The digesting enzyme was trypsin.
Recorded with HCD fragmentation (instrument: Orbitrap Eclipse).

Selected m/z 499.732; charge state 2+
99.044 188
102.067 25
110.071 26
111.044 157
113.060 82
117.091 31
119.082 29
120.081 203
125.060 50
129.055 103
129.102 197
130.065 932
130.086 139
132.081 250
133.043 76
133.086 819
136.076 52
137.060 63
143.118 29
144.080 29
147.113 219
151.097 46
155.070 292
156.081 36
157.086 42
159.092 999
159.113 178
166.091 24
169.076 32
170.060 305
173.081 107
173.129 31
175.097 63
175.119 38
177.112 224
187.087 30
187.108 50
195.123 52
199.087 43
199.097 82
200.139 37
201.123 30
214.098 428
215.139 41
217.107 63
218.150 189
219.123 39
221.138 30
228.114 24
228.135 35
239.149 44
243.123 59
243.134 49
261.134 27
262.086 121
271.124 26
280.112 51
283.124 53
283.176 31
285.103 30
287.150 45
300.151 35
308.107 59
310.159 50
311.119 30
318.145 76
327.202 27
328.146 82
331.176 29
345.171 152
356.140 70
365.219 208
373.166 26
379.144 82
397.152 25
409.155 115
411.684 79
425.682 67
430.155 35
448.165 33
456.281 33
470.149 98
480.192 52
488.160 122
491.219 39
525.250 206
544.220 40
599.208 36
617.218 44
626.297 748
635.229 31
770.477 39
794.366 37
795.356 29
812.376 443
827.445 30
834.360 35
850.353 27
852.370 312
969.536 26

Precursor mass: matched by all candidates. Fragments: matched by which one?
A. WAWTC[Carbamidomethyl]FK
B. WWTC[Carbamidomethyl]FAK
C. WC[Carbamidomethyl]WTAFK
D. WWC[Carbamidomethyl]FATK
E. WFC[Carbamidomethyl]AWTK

Option: B; peptide: WWTC[Carbamidomethyl]FAK. Per candidate, the matched b and y ions number 2 for A, 7 for B, 3 for C, 4 for D and 2 for E.

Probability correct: 99%
Fragment ions:
Imm-F 120.08
y1-H2O 129.10
y1-NH3 130.09
Imm-C(cam) 133.04
y1 147.11
Imm-W 159.09
y2-H2O 200.14
y2-NH3 201.12
y2 218.15
a2 345.17
y3 365.22
b2 373.17
C[Carbamidomethyl]FA internal 379.14
TC[Carbamidomethyl]F internal 409.16
WTC[Carbamidomethyl]-H2O internal 430.16
WTC[Carbamidomethyl] internal 448.17
TC[Carbamidomethyl]FA internal 480.19
precursor-NH3 2+ 491.22
y4 525.25
y5 626.30
y6-H2O 794.37
y6-NH3 795.36
y6 812.38